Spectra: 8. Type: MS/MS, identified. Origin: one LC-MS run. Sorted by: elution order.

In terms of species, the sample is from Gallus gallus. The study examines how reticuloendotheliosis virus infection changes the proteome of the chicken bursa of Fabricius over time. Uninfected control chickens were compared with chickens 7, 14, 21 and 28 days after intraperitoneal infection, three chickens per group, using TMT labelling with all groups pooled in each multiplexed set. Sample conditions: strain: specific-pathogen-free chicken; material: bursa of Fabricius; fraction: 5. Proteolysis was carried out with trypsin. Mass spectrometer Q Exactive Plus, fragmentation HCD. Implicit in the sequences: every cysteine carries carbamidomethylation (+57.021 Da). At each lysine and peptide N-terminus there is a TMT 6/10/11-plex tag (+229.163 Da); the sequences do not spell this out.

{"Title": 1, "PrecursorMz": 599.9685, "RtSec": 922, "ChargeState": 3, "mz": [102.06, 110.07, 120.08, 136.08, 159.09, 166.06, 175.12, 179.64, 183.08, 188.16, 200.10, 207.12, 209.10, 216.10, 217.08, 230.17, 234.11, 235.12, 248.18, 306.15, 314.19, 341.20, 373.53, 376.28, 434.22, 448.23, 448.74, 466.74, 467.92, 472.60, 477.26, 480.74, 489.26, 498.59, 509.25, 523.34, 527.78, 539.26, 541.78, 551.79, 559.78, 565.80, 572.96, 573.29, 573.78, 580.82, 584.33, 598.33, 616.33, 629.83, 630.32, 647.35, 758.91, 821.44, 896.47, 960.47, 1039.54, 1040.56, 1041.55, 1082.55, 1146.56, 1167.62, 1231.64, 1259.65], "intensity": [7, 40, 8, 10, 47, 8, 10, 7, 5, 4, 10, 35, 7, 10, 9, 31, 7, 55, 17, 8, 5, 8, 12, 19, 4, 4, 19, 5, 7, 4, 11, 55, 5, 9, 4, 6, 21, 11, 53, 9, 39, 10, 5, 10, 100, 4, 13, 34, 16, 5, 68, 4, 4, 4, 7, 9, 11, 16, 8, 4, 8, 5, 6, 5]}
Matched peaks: imm H (110.07) | imm W (159.09) | y2-H2O (216.10) | y2-NH3 (217.08) | intact tag (230.17) | y2 (234.11) | internal PHA (306.15) | b6^2 (480.74) | y5 (539.26) | b7^2 (573.78) | b8^2 (630.32) | b6-CH4SO (896.47) | b6 (960.47) | b7-CH4SO (1082.55) | b7 (1146.56) | a8 (1231.64) | b8 (1259.65)
Candidates: {"RPM[Oxidation]DSQWIPHAQS": "85%", "anything else": "15%"}
Calculated monoisotopic mass: 1796.8831 Da; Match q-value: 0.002; Stretches of unproven order: R1-Q6, P9-A11, Q12-S13

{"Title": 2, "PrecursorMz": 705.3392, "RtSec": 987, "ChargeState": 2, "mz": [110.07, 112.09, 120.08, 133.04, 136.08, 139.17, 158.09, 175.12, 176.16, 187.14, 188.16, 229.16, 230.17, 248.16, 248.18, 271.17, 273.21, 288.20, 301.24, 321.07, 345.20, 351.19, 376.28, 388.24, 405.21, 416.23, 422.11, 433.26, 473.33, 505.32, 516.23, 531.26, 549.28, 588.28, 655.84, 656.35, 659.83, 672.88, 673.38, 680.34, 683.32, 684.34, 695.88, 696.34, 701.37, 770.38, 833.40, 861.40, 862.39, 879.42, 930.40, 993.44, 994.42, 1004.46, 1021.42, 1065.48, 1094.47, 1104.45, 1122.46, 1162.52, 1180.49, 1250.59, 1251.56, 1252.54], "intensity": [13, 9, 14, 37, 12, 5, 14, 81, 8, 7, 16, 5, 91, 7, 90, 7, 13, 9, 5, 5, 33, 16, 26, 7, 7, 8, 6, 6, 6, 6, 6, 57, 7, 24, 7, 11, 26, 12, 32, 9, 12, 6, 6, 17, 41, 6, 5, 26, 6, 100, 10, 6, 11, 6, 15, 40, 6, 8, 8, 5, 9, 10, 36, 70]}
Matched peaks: imm R-NH3 (112.09) | imm C(cam) (133.04) | y1-NH3 (158.09) | y1 (175.12) | intact tag (230.17) | y2-NH3 (271.17) | y2 (288.20) | internal CC (321.07) | b1 (345.20) | a2 (388.24) | b2 (416.23) | b3 (531.26) | y4 (549.28) | b4 (588.28) | parent-H2O^2 (696.34) | b5 (701.37) | a6 (833.40) | b6 (861.40) | y7-NH3 (862.39) | y7 (879.42) | a7 (993.44) | b7 (1021.42) | y9 (1065.48)
Candidates: {"DADGLCCTLR": "99%"}
Calculated monoisotopic mass: 1408.6642 Da; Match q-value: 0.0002; From protein: Tyrosine-protein kinase (ZAP70, A0A8V1AEL3); Stretches of unproven order: none

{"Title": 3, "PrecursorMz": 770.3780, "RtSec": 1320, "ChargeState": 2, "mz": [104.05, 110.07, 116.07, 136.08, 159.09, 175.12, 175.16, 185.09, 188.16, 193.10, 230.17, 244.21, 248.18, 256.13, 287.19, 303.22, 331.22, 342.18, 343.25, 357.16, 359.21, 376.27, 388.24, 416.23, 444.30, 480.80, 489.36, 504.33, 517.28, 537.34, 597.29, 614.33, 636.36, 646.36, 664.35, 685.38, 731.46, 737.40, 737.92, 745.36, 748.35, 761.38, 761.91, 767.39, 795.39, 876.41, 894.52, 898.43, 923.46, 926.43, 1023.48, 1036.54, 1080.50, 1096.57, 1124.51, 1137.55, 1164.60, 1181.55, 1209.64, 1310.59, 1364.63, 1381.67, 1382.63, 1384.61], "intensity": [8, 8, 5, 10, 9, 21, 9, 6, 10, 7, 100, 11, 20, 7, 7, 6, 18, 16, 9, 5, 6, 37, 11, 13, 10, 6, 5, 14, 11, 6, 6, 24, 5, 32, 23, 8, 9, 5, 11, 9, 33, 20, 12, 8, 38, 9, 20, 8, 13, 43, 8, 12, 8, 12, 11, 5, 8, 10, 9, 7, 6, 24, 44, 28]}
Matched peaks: imm M (104.05) | y1 (175.12) | intact tag (230.17) | internal PGT (256.13) | b1 (287.19) | y3-NH3 (342.18) | y3 (359.21) | a2 (388.24) | b2 (416.23) | b3 (517.28) | y6-NH3 (597.29) | y6 (614.33) | a4 (636.36) | b4 (664.35) | y7 (745.36) | b5 (795.39) | y8 (876.41) | a6 (898.43) | b6 (926.43) | b7 (1023.48) | b8 (1080.50) | y10 (1124.51) | b9 (1181.55)
Candidates: {"GETFMMPGTPSR": "99%"}
Calculated monoisotopic mass: 1538.7424 Da; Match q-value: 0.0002; From protein: Inositol 1,4,5-trisphosphate receptor (ITPR3, A0A8V1ACE6); Stretches of unproven order: P10-S11

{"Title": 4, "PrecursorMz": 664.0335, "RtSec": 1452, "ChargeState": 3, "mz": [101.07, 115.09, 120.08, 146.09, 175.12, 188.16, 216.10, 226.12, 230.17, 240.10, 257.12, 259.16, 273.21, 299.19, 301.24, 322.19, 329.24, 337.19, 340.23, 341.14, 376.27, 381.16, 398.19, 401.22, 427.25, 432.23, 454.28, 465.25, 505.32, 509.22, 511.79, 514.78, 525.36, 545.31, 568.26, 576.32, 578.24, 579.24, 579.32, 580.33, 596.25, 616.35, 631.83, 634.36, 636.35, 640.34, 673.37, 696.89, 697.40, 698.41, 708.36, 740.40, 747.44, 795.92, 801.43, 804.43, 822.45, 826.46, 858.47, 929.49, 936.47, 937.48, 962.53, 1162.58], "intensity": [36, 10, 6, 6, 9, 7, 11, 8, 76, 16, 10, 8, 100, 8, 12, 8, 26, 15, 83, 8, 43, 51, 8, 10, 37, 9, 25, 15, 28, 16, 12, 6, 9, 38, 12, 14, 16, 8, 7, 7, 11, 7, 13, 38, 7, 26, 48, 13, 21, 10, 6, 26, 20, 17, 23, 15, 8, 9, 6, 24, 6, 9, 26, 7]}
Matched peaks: imm Q (101.07) | intact tag (230.17) | y1 (376.27) | b2 (432.23) | y2 (505.32) | b3 (545.31) | y3-H2O (616.35) | y3 (634.36) | b4 (673.37) | y4 (747.44) | b5 (801.43) | y5-NH3 (858.47) | b6 (929.49) | y6 (962.53)
Candidates: {"DSLQQQVSQLEEK": "99%"}
Calculated monoisotopic mass: 1989.0784 Da; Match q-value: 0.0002; From protein: peptidylprolyl isomerase (FKBP15, A0A8V1AII9); Stretches of unproven order: D1-S2, S8-Q9

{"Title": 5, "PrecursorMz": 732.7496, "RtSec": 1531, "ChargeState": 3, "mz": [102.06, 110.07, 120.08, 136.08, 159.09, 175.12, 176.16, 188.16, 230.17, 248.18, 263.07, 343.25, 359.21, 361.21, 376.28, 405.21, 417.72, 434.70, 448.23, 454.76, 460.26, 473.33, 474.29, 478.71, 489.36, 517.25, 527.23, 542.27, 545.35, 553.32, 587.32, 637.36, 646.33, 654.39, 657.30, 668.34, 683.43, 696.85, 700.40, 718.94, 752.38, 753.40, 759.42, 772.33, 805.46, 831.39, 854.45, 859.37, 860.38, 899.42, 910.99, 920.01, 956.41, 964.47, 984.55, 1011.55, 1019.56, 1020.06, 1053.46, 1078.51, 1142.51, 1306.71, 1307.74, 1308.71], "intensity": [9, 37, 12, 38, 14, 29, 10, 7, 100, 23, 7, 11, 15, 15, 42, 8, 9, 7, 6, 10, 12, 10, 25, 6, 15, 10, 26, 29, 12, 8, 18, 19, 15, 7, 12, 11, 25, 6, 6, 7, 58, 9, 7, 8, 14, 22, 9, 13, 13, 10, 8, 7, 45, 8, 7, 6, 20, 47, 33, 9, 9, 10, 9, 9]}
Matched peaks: imm E (102.06) | imm Y (136.08) | intact tag (230.17) | b1 (359.21) | y1 (376.28) | y2 (489.36) | y5^2 (545.35) | b3 (587.32) | y7^2 (683.43) | y9^2 (805.46) | b5 (831.39) | b10^2 (854.45) | b11^2 (910.99)
Candidates: {"ELDEDYIKNELK": "99%"}
Calculated monoisotopic mass: 2195.2294 Da; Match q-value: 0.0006; From protein: Coactosin-like protein (COTL1, C7G537); Stretches of unproven order: L2-D3, E4-D5, Y6-I7, K8-E10

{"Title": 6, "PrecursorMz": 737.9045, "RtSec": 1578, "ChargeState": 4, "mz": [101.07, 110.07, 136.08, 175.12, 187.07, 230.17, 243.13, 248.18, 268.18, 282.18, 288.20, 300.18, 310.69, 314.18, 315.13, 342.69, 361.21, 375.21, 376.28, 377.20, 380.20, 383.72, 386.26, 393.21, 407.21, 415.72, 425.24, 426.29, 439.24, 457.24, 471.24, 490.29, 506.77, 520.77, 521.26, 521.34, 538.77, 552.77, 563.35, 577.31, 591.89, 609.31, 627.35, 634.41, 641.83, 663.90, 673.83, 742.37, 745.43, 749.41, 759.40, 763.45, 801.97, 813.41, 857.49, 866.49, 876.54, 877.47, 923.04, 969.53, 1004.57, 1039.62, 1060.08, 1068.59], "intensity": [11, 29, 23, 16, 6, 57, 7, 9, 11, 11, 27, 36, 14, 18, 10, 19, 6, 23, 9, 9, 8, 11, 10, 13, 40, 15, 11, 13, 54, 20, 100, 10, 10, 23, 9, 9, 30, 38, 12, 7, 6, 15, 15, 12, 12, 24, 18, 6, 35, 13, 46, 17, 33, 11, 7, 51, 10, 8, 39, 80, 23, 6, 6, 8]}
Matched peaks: imm Q (101.07) | imm H (110.07) | imm Y (136.08) | y1 (175.12) | internal GE (187.07) | intact tag (230.17) | internal LE (243.13) | y2 (288.20) | b3^2 (314.18) | internal GEQ (315.13) | b4^2 (342.69) | b1 (377.20) | y7^2 (380.20) | b5^2 (407.21) | b2-CH4SO (426.29) | y4-NH3 (457.24) | b6^2 (471.24) | b2 (490.29) | b7^2 (552.77) | b3-CH4SO (563.35) | b8^2 (609.31) | b3 (627.35) | internal LYK (634.41) | y10^2 (663.90) | b9^2 (673.83) | y7-NH3 (742.37) | y11^2 (745.43) | b5-CH4SO (749.41) | y7 (759.40) | internal ELYK (763.45) | y12^2 (801.97) | b5 (813.41) | y13-H2O^2 (857.49) | y13^2 (866.49) | b6-CH4SO (877.47) | y14^2 (923.04) | y9 (969.53) | y15^2 (1004.57) | y16-NH3^2 (1060.08) | y16^2 (1068.59)
Candidates: {"M[Oxidation]LHGEQYLELYKPLPTSGELR": "99%"}
Calculated monoisotopic mass: 2947.5883 Da; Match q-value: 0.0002; From protein: Peroxisomal multifunctional enzyme type 2 (HSD17B4, O42484); Stretches of unproven order: P13-L14, P15-E19

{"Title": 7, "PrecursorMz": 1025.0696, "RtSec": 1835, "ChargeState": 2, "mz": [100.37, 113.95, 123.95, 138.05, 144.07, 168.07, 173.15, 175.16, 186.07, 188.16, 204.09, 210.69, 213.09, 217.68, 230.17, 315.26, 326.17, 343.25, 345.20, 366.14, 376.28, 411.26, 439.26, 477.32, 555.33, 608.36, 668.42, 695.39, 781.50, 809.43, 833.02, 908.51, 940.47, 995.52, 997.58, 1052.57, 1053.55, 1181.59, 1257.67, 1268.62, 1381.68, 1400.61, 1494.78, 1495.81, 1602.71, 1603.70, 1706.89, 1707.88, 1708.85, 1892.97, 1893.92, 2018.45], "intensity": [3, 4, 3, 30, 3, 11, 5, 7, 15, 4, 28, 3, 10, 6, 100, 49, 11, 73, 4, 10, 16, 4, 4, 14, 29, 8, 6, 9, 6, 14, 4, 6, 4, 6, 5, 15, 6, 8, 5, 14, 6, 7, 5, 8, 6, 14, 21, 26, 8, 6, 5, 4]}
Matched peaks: internal PD (213.09) | intact tag (230.17) | a1 (315.26) | internal PDL (326.17) | b1 (343.25) | y1 (376.28) | internal PDLL (439.26) | y2 (477.32) | b3 (555.33) | y3 (608.36) | b4 (668.42) | y4 (695.39) | b5 (781.50) | y5 (809.43) | y6 (908.51) | y7 (995.52) | b7 (997.58) | y8 (1052.57) | y9 (1181.59) | y10 (1268.62) | y12 (1494.78) | y14 (1706.89) | y14 M+1 (1707.88)
Candidates: {"IPDLLSEGSVNSMTK": "99%"}
Calculated monoisotopic mass: 2048.1229 Da; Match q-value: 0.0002; From protein: Serpin family B member 1 (SERPINB1, A0A8V0YIQ5); Stretches of unproven order: P2-D3

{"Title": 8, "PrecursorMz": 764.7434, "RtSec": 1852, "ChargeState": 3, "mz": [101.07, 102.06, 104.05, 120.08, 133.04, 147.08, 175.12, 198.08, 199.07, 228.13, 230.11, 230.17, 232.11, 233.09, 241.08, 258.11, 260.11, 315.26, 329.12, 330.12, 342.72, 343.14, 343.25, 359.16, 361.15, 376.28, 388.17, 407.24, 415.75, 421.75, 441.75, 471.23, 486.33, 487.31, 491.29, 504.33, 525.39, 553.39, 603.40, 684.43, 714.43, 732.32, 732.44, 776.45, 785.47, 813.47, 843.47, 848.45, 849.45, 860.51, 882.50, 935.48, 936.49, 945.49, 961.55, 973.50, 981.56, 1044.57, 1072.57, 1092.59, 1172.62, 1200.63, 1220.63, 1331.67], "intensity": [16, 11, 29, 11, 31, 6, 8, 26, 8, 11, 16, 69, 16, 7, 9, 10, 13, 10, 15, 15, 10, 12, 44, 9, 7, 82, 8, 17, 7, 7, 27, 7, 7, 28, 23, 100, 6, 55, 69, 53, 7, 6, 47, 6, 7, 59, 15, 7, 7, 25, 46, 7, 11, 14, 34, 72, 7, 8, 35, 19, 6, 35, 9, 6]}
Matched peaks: imm Q (101.07) | imm E (102.06) | imm M (104.05) | imm C(cam) (133.04) | internal VQ (228.13) | internal TQ (230.11) | intact tag (230.17) | internal CV-CO (232.11) | internal MT (233.09) | internal QE (258.11) | internal CV (260.11) | a1 (315.26) | internal QMT-H2O (343.14) | b1 (343.25) | internal TQE (359.16) | internal QMT (361.15) | y1 (376.28) | internal CVQ (388.17) | y5-H2O^2 (421.75) | internal PLME (471.23) | y2-H2O (486.33) | y2-NH3 (487.31) | y2 (504.33) | a3 (525.39) | b3 (553.39) | y3 (603.40) | b4 (684.43) | y4-H2O (714.43) | y4 (732.44) | a5 (785.47) | b5 (813.47) | y5 (860.51) | y6 (961.55) | b6 (973.50) | a7 (1044.57) | b7 (1072.57) | y7 (1092.59) | b8 (1200.63) | b9 (1331.67)
Candidates: {"LPLMECVQMTQEVQK": "99%"}
Calculated monoisotopic mass: 2291.2093 Da; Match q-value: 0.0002; Stretches of unproven order: P2-L3